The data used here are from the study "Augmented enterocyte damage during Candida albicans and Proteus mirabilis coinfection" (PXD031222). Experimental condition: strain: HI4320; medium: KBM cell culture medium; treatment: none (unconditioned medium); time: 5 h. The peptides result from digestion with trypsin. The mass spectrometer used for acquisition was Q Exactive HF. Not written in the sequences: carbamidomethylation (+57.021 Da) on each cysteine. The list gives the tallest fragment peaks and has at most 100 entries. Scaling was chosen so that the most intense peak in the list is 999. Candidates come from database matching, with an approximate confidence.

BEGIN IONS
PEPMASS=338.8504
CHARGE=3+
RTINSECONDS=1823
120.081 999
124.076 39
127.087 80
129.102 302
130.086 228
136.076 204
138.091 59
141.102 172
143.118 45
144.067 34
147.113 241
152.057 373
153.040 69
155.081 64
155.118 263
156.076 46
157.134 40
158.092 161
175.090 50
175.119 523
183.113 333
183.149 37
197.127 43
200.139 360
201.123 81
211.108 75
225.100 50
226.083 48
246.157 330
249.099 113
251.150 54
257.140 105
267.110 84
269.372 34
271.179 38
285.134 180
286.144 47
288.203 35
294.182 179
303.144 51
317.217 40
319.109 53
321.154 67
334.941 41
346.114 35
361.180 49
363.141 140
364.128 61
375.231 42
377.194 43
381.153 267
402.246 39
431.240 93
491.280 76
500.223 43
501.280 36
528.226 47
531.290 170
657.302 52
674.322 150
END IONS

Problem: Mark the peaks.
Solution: 147.113 -> y1 | 294.182 -> y2 | 431.240 -> y3 | 674.322 -> y5 | 361.180 -> b6^2 | 129.102 -> y1-H2O | 130.086 -> y1-NH3 | 657.302 -> y5-NH3 | 211.108 -> b2-NH3 | 200.139 -> a2 | 363.141 -> int(NEH-H2O) | 381.153 -> int(NEH) | 120.081 -> immonium F

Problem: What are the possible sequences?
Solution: ININEHFK (90%)